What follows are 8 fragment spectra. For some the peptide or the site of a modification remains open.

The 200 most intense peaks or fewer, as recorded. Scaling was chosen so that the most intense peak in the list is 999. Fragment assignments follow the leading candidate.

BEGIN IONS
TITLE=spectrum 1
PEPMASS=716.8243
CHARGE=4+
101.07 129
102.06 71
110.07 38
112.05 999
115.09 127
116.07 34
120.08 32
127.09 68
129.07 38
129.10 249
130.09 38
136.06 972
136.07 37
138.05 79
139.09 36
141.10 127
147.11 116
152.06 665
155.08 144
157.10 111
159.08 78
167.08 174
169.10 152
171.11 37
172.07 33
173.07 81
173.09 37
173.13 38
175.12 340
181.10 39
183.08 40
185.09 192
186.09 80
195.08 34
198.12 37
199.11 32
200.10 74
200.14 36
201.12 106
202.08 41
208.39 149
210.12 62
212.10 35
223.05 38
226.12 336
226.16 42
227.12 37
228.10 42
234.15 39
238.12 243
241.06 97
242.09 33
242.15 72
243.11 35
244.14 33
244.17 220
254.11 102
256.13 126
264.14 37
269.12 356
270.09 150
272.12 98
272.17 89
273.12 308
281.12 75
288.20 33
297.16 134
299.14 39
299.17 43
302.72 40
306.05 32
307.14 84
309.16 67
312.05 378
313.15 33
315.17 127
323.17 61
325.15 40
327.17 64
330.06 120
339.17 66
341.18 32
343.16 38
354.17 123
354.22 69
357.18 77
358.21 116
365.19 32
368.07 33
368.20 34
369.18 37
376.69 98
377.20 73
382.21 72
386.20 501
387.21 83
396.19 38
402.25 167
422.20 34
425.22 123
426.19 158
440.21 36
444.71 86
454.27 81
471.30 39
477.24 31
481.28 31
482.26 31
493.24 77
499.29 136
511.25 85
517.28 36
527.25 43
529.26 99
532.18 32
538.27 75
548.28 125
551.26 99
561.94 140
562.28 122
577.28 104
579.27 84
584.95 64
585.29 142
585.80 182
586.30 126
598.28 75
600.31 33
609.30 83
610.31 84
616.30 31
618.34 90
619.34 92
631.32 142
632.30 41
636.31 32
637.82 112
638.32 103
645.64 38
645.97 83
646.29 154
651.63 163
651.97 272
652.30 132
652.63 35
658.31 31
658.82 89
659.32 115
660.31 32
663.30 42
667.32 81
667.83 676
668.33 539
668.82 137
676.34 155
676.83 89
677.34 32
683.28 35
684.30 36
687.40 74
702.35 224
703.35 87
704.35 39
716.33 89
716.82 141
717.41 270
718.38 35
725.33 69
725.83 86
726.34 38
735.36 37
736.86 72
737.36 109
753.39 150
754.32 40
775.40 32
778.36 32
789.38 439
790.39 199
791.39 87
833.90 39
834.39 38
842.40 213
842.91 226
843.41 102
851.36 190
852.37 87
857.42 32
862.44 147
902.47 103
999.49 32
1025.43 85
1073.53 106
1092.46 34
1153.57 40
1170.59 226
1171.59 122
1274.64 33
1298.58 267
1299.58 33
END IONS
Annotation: 175.12 [y1], 288.20 [y2], 402.25 [y3], 517.28 [y4], 631.32 [y5], 702.35 [y6], 789.38 [y7], 902.47 [y8], 1073.53 [y10], 1170.59 [y11], 585.80 [y11^2], 185.09 [b2], 256.13 [b3], 357.18 [b4], 529.26 [b6], 616.30 [b7], 343.16 [y6-NH3^2], 999.49 [y9-NH3], 1153.57 [y11-NH3], 577.28 [y11-NH3^2], 167.08 [b2-H2O], 238.12 [b3-H2O], 339.17 [b4-H2O], 440.21 [b5-H2O], 511.25 [b6-H2O], 598.28 [b7-H2O], 157.10 [a2], 586.30 [y11^2 isotope], 790.39 [y7 isotope], 791.39 [y7 2nd isotope], 1171.59 [y11 isotope]
Proposed peptides:
1. PSATTASTNGANGASAS(+79.97)PAPGNLSANDNIR | 50%
2. PSATTASTNGANGAS(+79.97)ASPAPGNLSANDNIR | 20%
3. PSATTAS(+79.97)TNGANGASASPAPGNLSANDNIR | 10%
4. PSATTAST(+79.97)NGANGASASPAPGNLSANDNIR | 5%

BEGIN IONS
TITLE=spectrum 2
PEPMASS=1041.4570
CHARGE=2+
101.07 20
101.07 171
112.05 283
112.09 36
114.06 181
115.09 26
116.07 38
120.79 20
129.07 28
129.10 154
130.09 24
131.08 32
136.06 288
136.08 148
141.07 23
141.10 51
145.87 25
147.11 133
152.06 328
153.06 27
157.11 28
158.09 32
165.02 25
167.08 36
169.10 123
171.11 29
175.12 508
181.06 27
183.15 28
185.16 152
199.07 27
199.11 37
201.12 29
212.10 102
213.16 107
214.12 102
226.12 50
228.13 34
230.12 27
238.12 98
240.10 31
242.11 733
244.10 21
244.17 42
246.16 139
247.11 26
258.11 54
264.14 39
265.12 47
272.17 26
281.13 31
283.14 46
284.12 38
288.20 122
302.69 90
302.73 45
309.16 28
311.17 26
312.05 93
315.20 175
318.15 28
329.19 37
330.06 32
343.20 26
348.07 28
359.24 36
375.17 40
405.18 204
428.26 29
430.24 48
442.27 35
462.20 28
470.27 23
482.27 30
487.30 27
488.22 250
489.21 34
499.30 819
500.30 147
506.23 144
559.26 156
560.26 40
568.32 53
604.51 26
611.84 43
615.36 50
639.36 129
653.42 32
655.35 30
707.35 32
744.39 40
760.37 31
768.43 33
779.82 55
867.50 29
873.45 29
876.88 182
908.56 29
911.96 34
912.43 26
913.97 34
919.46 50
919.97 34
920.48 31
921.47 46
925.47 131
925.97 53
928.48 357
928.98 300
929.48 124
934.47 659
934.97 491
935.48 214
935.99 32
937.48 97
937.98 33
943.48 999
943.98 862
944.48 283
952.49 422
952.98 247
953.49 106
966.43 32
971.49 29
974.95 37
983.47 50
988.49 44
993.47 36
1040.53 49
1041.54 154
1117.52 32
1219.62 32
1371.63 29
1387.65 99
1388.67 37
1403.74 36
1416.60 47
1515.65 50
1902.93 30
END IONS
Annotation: 175.12 [y1], 288.20 [y2], 499.30 [y4], 114.06 [b1], 242.11 [b2], 405.18 [b3], 506.23 [b4], 157.11 [y1-H2O], 158.09 [y1-NH3], 482.27 [y4-NH3], 568.32 [y5-H3PO4], 639.36 [y6-H3PO4], 488.22 [b4-H2O], 559.26 [b5-H2O], 214.12 [a2], 101.07 [immonium Q], 112.09 [immonium R-NH3], 136.08 [immonium Y], 500.30 [y4 isotope], 560.26 [b5-H2O isotope]
Proposed peptides:
1. (+42.01)-AQYTASTGSS(+79.97)LRAS(+79.97)PNLR | 40%
2. (+42.01)-AQYTASTGS(+79.97)SLRAS(+79.97)PNLR | 35%
3. (+42.01)-AQYTAS(+79.97)TGSSLRAS(+79.97)PNLR | 10%
4. (+42.01)-AQYTAST(+79.97)GSSLRAS(+79.97)PNLR | 10%

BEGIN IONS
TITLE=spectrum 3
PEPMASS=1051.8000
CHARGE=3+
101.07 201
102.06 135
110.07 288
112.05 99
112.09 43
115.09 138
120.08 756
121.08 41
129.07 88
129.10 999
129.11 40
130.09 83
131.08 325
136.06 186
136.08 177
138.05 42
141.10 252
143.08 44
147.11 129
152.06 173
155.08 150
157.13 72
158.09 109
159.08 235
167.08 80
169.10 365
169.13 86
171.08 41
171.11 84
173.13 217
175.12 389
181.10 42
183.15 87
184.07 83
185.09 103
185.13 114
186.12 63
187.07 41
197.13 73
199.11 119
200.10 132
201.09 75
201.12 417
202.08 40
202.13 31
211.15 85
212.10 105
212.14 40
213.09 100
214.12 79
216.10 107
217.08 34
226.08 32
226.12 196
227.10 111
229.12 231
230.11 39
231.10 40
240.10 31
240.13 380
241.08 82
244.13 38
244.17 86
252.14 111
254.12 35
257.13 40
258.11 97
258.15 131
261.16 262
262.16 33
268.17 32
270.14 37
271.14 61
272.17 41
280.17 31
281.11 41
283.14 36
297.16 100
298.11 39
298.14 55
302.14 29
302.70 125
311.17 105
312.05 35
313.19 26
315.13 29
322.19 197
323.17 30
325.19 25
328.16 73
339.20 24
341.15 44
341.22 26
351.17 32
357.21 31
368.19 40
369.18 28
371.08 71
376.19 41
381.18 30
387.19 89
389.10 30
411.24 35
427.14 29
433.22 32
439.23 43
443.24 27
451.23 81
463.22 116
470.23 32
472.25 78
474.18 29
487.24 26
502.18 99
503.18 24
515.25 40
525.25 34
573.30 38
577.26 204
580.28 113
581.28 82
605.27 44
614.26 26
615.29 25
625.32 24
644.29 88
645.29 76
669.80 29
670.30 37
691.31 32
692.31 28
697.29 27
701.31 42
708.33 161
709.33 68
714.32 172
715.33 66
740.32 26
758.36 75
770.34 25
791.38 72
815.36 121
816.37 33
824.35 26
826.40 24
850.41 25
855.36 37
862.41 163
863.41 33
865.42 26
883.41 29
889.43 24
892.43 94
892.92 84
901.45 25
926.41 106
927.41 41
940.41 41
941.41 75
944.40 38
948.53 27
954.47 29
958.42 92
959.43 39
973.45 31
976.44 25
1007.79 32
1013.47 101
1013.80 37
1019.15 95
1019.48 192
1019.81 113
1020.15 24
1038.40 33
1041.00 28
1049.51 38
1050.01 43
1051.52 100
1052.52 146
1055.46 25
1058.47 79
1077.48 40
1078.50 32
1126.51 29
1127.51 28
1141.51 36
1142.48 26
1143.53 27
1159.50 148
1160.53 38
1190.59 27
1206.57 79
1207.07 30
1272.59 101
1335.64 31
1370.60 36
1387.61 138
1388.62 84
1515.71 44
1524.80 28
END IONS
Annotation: 147.11 [y1], 261.16 [y2], 131.08 [y2^2], 376.19 [y3], 463.22 [y4], 577.26 [y5], 714.32 [y6], 815.36 [y7], 944.40 [y8], 1058.47 [y9], 1159.50 [y10], 1272.59 [y11], 1387.61 [y12], 1515.71 [y13], 758.36 [y13^2], 850.41 [y15^2], 1049.51 [y19^2], 258.15 [b2], 387.19 [b3], 515.25 [b5], 644.29 [b6], 701.31 [b7], 351.17 [b7^2], 941.41 [b18^2], 129.10 [y1-H2O], 130.09 [y1-NH3], 244.13 [y2-NH3], 697.29 [y6-NH3], 926.41 [y8-H2O], 1141.51 [y10-H2O], 1142.48 [y10-NH3], 1370.60 [y12-NH3], 1041.00 [y19-NH3^2], 1206.57 [y23-H3PO4^2], 240.13 [b2-H2O], 369.18 [b3-H2O], 185.09 [b3-H2O^2], 770.34 [b8-H2O], 958.42 [b10-H3PO4], 1038.40 [b10-H2O], 1055.46 [b11-H3PO4], 1126.51 [b12-H3PO4], 892.43 [b18-H3PO4^2], 1019.15 [p-H3PO4^3], 240.10 [internal EGA-H2O], 252.14 [internal PAT-H2O], 258.11 [internal EGA], 270.14 [internal PAT], 302.14 [internal ATE], 315.13 [internal GAEG], 357.21 [internal LKD], 470.23 [internal PATEA], 102.06 [immonium E], 110.07 [immonium H], 262.16 [y2 isotope], 645.29 [b6 isotope], 816.37 [y7 isotope], 892.92 [b18-H3PO4^2 isotope], 927.41 [y8-H2O isotope], 959.43 [b10-H3PO4 isotope], 1019.48 [p-H3PO4^3 isotope], 1019.81 [p-H3PO4^3 2nd isotope], 1020.15 [p-H3PO4^3 3rd isotope], 1050.01 [y19^2 isotope], 1127.51 [b12-H3PO4 isotope], 1207.07 [y23-H3PO4^2 isotope], 1388.62 [y12 isotope]
Proposed peptides:
1. KEEGAEGSTS(+79.97)PATEALKDITNETHNSDNK | 55%
2. KEEGAEGS(+79.97)TSPATEALKDITNETHNSDNK | 20%
3. KEEGAEGST(+79.97)SPATEALKDITNETHNSDNK | 15%
4. KEEGAEGSTSPAT(+79.97)EALKDITNETHNSDNK | 10%

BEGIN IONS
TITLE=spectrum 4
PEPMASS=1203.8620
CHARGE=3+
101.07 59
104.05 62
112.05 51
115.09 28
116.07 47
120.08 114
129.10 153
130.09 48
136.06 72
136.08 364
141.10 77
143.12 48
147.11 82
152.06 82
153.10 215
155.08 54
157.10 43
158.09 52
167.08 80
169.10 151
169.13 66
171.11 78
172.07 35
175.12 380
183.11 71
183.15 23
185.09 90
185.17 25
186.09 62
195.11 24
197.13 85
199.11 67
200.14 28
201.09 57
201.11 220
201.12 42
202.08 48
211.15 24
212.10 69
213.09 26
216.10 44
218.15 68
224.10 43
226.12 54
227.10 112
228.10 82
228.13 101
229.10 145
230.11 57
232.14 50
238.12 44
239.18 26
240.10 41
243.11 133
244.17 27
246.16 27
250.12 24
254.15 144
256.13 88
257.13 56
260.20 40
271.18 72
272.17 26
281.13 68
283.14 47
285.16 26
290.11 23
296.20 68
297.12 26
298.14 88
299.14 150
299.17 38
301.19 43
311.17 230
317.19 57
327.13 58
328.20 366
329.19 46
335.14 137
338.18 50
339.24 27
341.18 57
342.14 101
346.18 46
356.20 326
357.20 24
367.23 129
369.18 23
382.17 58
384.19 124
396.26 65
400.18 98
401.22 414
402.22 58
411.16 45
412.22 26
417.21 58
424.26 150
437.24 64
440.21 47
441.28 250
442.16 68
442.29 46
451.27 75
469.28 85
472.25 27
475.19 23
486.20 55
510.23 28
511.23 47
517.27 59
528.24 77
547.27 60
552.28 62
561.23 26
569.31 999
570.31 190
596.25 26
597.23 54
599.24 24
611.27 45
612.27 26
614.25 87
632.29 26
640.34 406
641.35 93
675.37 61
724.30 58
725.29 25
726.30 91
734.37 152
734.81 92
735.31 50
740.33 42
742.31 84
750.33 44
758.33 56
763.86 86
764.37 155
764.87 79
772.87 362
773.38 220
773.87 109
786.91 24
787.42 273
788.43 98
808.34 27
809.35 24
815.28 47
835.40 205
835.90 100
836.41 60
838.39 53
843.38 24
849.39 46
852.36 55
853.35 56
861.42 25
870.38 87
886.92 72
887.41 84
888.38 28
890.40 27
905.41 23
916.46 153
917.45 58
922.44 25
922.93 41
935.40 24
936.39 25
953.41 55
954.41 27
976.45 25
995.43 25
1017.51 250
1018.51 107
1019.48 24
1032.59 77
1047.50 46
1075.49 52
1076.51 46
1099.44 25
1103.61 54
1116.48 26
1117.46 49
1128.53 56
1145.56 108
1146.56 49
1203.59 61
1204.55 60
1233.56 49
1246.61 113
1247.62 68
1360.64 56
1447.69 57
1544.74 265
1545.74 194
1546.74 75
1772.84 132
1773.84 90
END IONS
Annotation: 175.12 [y1], 401.22 [y3], 472.25 [y4], 569.31 [y5], 285.16 [y5^2], 640.34 [y6], 787.42 [y7], 916.46 [y8], 1017.51 [y9], 1145.56 [y10], 1246.61 [y11], 1360.64 [y12], 1447.69 [y13], 1544.74 [y14], 772.87 [y14^2], 838.39 [y15^2], 1772.84 [y16], 886.92 [y16^2], 922.44 [y17^2], 158.09 [y1-NH3], 384.19 [y3-NH3], 552.28 [y5-NH3], 1128.53 [y10-NH3], 763.86 [y14-H2O^2], 764.37 [y14-NH3^2], 228.10 [b3-H3PO4], 342.14 [b4-H3PO4], 486.20 [b6-H3PO4], 614.25 [b7-H3PO4], 742.31 [b8-H3PO4], 870.38 [b9-H3PO4], 141.10 [internal AP-CO], 157.10 [internal PS-CO], 167.08 [internal PS-H2O], 169.10 [internal AP], 172.07 [internal GN], 183.11 [internal LS-H2O], 185.09 [internal PS], 186.09 [internal GQ], 199.11 [internal PE-CO], 201.11 [internal PM-CO], 201.12 [internal LS], 202.08 [internal NS], 212.10 [internal QT-H2O], 216.10 [internal NT], 227.10 [internal PE], 229.10 [internal PM], 230.11 [internal QT], 238.12 [internal SAP-H2O], 256.13 [internal SAP], 257.13 [internal QQ], 281.13 [internal PSN-H2O], 298.14 [internal APE], 299.14 [internal PSN], 335.14 [internal YGN], 400.18 [internal PSNT], 528.24 [internal PSNTQ], 101.07 [immonium Q], 104.05 [immonium M], 120.08 [immonium F], 136.08 [immonium Y], 402.22 [y3 isotope], 570.31 [y5 isotope], 764.87 [y14-NH3^2 isotope], 773.38 [y14^2 isotope], 773.87 [y14^2 2nd isotope], 788.43 [y7 isotope], 917.45 [y8 isotope], 922.93 [y17^2 isotope], 1018.51 [y9 isotope], 1146.56 [y10 isotope], 1247.62 [y11 isotope], 1545.74 [y14 isotope], 1546.74 [y14 2nd isotope], 1773.84 [y16 isotope]
Proposed peptides:
1. TS(+79.97)GNSGQQQTYGNYLSAPMPSNTQTEFAPAPER | 40%
2. T(+79.97)SGNSGQQQTYGNYLSAPMPSNTQTEFAPAPER | 30%
3. TSGNS(+79.97)GQQQTYGNYLSAPMPSNTQTEFAPAPER | 25%

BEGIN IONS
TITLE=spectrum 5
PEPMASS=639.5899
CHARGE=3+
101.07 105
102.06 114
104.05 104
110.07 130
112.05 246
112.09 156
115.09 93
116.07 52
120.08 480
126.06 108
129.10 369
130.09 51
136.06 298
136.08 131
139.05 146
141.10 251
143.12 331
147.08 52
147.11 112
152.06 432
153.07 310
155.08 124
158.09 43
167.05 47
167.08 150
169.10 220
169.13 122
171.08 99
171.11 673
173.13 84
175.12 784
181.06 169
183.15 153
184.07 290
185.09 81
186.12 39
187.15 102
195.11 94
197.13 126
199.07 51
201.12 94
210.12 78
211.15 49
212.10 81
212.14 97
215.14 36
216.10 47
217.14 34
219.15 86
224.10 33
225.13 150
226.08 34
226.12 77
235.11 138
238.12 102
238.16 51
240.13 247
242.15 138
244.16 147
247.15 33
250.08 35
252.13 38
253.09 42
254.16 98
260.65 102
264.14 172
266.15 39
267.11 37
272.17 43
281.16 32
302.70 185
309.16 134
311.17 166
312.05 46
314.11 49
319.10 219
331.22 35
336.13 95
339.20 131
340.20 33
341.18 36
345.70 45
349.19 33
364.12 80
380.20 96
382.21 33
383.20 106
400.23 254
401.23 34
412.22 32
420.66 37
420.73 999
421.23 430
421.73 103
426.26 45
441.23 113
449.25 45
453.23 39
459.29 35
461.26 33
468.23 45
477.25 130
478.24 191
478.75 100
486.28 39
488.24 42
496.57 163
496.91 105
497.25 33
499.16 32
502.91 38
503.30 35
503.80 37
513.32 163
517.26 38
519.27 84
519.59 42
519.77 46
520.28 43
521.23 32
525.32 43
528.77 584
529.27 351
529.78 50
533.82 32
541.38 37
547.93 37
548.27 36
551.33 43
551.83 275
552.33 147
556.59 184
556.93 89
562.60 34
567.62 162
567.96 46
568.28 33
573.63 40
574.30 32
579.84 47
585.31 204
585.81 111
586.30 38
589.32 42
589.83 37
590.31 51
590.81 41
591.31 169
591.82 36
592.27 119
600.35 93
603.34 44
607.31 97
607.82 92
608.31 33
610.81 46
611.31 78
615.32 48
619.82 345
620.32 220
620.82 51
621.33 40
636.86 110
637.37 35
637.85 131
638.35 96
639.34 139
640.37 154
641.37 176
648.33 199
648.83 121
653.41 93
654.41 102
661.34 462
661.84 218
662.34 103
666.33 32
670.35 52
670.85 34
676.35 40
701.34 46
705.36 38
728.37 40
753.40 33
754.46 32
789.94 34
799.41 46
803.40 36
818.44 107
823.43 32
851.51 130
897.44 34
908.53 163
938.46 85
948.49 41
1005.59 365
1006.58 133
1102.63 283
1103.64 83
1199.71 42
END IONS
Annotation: 175.12 [y1], 331.22 [y2], 420.73 [y6^2], 478.24 [y7^2], 528.77 [y8^2], 585.31 [y9^2], 199.07 [b2], 158.09 [y1-NH3], 461.26 [y3-NH3], 676.35 [y5-NH3], 823.43 [y6-NH3], 412.22 [y6-NH3^2], 619.82 [y10-H3PO4^2], 670.35 [y11-H3PO4^2], 181.06 [b2-H2O], 171.08 [a2], 101.07 [immonium Q], 112.09 [immonium R-NH3], 120.08 [immonium F], 421.23 [y6^2 isotope], 421.73 [y6^2 2nd isotope], 478.75 [y7^2 isotope], 529.27 [y8^2 isotope], 585.81 [y9^2 isotope], 620.32 [y10-H3PO4^2 isotope], 620.82 [y10-H3PO4^2 2nd isotope], 670.85 [y11-H3PO4^2 isotope]
Proposed peptides:
1. (-17.03)-QSS(+79.97)NTS(+79.97)LTDFNTFRR | 75%
2. (-17.03)-QS(+79.97)SNTS(+79.97)LTDFNTFRR | 15%
3. (-17.03)-QSSNT(+79.97)S(+79.97)LTDFNTFRR | 5%

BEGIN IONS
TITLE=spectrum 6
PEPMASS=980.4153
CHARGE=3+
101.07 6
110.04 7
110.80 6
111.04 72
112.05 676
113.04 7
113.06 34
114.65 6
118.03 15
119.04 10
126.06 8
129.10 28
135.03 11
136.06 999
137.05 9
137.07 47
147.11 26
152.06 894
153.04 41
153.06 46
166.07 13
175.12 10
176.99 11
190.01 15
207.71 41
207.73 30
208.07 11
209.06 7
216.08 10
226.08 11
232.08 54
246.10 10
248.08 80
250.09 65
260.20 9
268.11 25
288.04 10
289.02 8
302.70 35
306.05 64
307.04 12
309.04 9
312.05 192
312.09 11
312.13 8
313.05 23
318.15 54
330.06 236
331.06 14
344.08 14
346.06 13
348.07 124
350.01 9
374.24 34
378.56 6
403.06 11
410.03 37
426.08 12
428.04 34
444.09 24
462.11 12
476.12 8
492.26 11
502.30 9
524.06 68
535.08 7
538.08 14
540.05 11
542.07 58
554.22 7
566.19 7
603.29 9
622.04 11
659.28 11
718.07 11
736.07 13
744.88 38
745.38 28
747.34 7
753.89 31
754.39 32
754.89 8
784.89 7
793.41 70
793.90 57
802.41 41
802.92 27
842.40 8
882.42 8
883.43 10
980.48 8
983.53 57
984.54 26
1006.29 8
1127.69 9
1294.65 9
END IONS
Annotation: 147.11 [y1], 260.20 [y2], 374.24 [y4], 502.30 [y5], 983.53 [y9], 842.40 [y15^2], 659.28 [b6], 129.10 [y1-H2O], 1294.65 [y12-H3PO4], 744.88 [y14-H3PO4^2], 793.41 [y15-H3PO4^2], 101.07 [immonium Q], 745.38 [y14-H3PO4^2 isotope], 793.90 [y15-H3PO4^2 isotope], 984.54 [y9 isotope]
Proposed peptides:
1. TM(+15.99)THTATS(+79.97)NTNPPPS(+79.97)NQPQQQQGGIK | 10%
2. TM(+15.99)THTATSNT(+79.97)NPPPS(+79.97)NQPQQQQGGIK | 10%
3. TM(+15.99)THTAT(+79.97)SNTNPPPS(+79.97)NQPQQQQGGIK | 10%
4. TM(+15.99)THTATS(+79.97)NT(+79.97)NPPPSNQPQQQQGGIK | 10%
5. another sequence or form | 60%

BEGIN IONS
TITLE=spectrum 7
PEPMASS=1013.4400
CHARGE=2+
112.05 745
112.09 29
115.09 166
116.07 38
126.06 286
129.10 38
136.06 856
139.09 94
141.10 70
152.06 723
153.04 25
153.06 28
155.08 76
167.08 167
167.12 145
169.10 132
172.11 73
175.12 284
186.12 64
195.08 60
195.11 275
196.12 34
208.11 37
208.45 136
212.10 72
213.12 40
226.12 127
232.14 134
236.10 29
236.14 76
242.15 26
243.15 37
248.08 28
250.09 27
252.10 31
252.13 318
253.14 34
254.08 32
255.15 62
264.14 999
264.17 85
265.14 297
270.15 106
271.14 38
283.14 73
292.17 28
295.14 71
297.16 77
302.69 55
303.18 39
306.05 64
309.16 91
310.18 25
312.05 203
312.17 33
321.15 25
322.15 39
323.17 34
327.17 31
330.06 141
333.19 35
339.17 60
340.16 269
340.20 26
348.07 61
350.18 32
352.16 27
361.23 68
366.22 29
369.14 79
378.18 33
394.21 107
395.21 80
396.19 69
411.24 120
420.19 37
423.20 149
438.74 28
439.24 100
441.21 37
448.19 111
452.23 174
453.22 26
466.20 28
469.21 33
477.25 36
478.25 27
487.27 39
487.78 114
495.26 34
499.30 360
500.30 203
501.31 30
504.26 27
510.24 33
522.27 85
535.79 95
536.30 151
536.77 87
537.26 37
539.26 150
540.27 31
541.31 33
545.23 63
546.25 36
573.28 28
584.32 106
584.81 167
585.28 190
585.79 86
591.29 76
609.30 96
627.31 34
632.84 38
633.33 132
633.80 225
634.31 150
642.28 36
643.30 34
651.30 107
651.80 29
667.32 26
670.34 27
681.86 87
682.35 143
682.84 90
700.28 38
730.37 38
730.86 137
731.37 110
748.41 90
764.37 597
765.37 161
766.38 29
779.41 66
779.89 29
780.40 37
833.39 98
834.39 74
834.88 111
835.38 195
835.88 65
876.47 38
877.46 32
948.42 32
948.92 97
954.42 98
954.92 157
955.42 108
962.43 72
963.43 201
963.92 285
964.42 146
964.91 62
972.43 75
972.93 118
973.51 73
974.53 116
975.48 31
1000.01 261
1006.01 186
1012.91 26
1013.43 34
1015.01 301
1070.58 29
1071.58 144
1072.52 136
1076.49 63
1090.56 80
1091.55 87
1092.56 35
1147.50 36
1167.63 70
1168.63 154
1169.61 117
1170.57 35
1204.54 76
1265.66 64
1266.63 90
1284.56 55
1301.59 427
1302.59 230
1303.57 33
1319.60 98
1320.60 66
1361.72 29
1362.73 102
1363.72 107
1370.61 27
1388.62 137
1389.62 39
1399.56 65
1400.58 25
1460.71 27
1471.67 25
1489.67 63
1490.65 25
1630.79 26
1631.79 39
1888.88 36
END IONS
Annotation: 175.12 [y1], 232.14 [y2], 395.21 [y3], 452.23 [y4], 539.26 [y5], 667.32 [y6], 764.37 [y7], 1399.56 [y13], 700.28 [y13^2], 271.14 [b4], 439.24 [b6], 627.31 [b8], 378.18 [y3-NH3], 833.39 [y8-H3PO4], 962.43 [y9-H3PO4], 1076.49 [y10-H3PO4], 1204.54 [y12-H3PO4], 1301.59 [y13-H3PO4], 651.30 [y13-H3PO4^2], 1388.62 [y14-H3PO4], 1489.67 [y15-H3PO4], 139.09 [b2-H2O], 350.18 [b5-H2O], 522.27 [b7-H2O], 609.30 [b8-H2O], 129.10 [a2], 186.12 [a3], 243.15 [a4], 411.24 [a6], 1013.43 [p^2], 212.10 [internal GGP], 226.12 [internal GPA], 252.13 [internal PAT-H2O], 270.15 [internal PAT], 283.14 [internal GGPA], 327.17 [internal GPAT], 340.16 [internal PGAN], 469.21 [internal PGANE], 112.09 [immonium R-NH3], 253.14 [internal PAT-H2O isotope], 651.80 [y13-H3PO4^2 isotope], 834.39 [y8-H3PO4 isotope], 1302.59 [y13-H3PO4 isotope], 1389.62 [y14-H3PO4 isotope]
Proposed peptides:
1. VGGGPATSPGANES(+79.97)PQSGYGR | 99%

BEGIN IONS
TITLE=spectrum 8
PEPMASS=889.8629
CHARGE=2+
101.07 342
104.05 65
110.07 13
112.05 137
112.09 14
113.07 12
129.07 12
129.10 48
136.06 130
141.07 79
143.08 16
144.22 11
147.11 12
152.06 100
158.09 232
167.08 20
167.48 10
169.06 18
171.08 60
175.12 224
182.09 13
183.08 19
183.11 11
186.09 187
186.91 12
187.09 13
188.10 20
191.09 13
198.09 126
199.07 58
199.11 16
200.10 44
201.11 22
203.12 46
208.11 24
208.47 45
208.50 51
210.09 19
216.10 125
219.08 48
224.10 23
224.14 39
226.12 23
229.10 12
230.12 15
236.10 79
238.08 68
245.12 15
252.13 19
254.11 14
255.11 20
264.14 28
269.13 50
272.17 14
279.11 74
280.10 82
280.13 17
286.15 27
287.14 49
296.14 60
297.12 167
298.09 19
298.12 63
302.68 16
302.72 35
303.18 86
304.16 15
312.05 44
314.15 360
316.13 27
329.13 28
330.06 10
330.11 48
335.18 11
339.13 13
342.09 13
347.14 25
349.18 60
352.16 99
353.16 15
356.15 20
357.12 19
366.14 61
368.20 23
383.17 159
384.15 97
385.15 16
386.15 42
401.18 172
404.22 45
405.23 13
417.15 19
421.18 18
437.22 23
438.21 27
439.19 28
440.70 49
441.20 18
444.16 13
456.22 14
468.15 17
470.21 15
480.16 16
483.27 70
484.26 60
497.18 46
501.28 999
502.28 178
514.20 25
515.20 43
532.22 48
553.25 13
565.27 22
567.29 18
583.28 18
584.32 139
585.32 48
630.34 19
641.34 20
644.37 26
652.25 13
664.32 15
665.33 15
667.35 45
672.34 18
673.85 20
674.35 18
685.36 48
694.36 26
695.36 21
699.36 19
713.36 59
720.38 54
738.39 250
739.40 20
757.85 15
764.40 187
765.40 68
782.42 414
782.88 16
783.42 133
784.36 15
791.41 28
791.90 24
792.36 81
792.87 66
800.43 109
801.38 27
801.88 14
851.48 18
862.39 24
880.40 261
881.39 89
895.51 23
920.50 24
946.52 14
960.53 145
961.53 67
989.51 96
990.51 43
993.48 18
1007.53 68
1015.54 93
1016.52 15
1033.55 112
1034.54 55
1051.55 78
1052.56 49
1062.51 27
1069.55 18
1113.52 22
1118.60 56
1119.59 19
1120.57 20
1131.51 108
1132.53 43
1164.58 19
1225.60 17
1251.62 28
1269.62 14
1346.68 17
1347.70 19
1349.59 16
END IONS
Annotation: 175.12 [y1], 303.18 [y2], 404.22 [y3], 501.28 [y4], 880.40 [y7], 440.70 [y7^2], 993.48 [y8], 186.09 [b2], 314.15 [b3], 401.18 [b4], 532.22 [b5], 483.27 [y4-H2O], 484.26 [y4-NH3], 584.32 [y5-H3PO4], 685.36 [y6-H3PO4], 782.42 [y7-H3PO4], 862.39 [y7-H2O], 895.51 [y8-H3PO4], 1062.51 [y9-H3PO4], 169.06 [b2-NH3], 296.14 [b3-H2O], 297.12 [b3-NH3], 383.17 [b4-H2O], 384.15 [b4-NH3], 514.20 [b5-H2O], 515.20 [b5-NH3], 158.09 [a2], 286.15 [a3], 188.10 [internal QS-CO], 191.09 [internal SM-CO], 198.09 [internal QS-H2O], 199.11 [internal PT], 200.10 [internal AQ], 216.10 [internal QS], 219.08 [internal SM], 230.12 [internal TQ], 269.13 [internal AQS-H2O], 287.14 [internal AQS], 101.07 [immonium Q], 104.05 [immonium M], 112.09 [immonium R-NH3], 187.09 [b2 isotope], 298.12 [b3-NH3 isotope], 385.15 [b4-NH3 isotope], 405.23 [y3 isotope], 441.20 [y7^2 isotope], 502.28 [y4 isotope], 585.32 [y5-H3PO4 isotope], 783.42 [y7-H3PO4 isotope], 881.39 [y7 isotope]
Proposed peptides:
1. NAQSMSS(+79.97)LPTT(+79.97)PTQR | 60%
2. NAQSMS(+79.97)SLPTT(+79.97)PTQR | 40%

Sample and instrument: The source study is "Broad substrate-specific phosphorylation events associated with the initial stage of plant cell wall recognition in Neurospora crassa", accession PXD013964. Sample origin: Neurospora crassa. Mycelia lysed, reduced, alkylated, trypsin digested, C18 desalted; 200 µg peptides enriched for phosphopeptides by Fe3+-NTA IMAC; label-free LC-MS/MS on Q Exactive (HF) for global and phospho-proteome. Digest: trypsin.